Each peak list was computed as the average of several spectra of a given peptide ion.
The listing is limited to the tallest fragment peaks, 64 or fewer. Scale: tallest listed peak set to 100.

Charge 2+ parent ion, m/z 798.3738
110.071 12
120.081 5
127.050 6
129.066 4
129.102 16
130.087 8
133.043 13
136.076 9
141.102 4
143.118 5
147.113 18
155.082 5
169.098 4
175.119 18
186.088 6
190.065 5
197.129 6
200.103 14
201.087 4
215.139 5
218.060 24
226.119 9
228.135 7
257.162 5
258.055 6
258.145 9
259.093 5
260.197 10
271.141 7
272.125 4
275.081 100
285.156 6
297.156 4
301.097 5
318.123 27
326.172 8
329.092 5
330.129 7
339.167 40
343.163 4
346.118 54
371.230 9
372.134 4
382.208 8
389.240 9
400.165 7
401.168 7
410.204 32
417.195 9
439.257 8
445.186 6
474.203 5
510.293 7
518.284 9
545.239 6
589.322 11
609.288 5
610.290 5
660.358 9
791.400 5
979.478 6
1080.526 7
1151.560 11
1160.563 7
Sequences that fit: {"C[Carbamidomethyl]GGAVATSTMAAEEIK": "99%"}
Mods: carbamidomethylation on C1; Elemental formula: C64H110N18O25S2; Theoretical neutral mass: 1594.7331 Da; Bonds covered: 13 of 15; From protein: PTS system galactitol-specific EIIB component (gatB, P37188); Protein positions: 9-24; Residues whose order the peaks leave open: C1-G2, S8-T9
Ions assigned: internal GA at 129.07; y1-H2O at 129.10; y1-NH3 at 130.09; a1 at 133.04; y1 at 147.11; internal GGA at 186.09; a2 at 190.07; internal AE at 201.09; b2 at 218.06; internal GAV at 228.14; internal EE at 259.09; y2 at 260.20; internal AAE at 272.13; b3 at 275.08; internal GGAV at 285.16; a4 at 318.12; internal AEE at 330.13; b4 at 346.12; y3-H2O at 371.23; y3 at 389.24; internal AAEE at 401.17; a5 at 417.20; b5 at 445.19; y4 at 518.28; y5 at 589.32; y6 at 660.36; y7 at 791.40; y9 at 979.48; y10 at 1080.53; y11 at 1151.56

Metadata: organism=Escherichia coli. Peptides were fragmented with HCD.